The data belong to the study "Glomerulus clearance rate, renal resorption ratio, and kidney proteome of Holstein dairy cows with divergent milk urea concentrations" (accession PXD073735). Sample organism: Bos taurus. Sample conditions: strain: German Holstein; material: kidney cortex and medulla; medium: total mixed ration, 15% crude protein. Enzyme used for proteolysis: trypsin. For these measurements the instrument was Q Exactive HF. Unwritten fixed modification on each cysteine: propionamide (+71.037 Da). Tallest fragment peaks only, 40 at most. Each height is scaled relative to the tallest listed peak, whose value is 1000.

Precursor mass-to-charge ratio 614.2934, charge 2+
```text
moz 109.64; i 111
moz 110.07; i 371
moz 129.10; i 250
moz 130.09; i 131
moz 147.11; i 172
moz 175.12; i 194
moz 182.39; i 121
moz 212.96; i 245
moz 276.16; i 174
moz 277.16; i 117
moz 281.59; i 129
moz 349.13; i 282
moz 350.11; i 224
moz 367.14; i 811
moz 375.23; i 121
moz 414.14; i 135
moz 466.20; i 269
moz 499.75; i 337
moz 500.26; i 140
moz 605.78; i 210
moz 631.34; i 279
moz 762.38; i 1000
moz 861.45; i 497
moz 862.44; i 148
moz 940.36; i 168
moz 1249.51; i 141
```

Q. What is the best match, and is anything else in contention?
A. DNHVMAAGGVEK - firm, 99%

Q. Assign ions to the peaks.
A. {"y1 +K": 147.11, "y2 +E": 276.16, "y3 +V": 375.23, "y7": 631.34, "y8 +M": 762.38, "y9 +V": 861.45, "y10^2 +H": 499.75, "b3 +DNH": 367.14, "b4 +V": 466.20, "y1-18": 129.10, "y1-17": 130.09, "b3-18": 349.13, "b3-17": 350.11, "p-17^2": 605.78, "Imm-H": 110.07}